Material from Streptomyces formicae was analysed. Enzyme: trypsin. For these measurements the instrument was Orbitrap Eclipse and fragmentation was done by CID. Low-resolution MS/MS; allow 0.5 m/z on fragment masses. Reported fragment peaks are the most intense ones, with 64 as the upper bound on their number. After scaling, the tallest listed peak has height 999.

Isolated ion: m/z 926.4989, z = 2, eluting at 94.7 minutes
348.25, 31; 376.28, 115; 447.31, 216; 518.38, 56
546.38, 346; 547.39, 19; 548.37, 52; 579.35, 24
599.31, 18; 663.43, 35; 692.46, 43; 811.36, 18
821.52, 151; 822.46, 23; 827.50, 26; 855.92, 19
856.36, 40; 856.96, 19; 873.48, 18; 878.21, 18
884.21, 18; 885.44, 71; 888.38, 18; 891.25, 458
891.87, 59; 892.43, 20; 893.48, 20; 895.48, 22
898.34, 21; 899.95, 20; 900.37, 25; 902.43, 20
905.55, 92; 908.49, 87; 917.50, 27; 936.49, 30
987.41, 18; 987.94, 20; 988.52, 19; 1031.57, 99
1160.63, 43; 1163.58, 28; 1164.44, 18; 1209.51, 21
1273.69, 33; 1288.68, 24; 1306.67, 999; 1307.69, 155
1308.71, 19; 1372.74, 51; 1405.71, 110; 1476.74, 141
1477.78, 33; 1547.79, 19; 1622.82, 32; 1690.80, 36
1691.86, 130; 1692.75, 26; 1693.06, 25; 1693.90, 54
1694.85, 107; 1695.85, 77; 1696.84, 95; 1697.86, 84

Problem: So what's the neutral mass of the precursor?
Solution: 1850.983 Da, where the mass equals 2 times (m/z − 1.00728).

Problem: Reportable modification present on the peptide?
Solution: Yes: a TMTpro tag on the N-terminus.

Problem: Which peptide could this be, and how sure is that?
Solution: [+304.2071]-AAVPSWDEIVFGTR
Probability: 0.99

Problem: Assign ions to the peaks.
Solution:
y5 579.35
y6 692.46
y7 821.52
y8 936.49
y10 1209.51
y11 1306.67
y12 1405.71
y13 1476.74
b1 376.28
b2 447.31
b3 546.38
b7 1031.57
b8 1160.63
b9 1273.69
b10 1372.74
y11-H2O 1288.68
a1 348.25
a3 518.38
p-H2O^2+ 917.50
b3 isotope 547.39
y7 isotope 822.46
y11 isotope 1307.69
y13 isotope 1477.78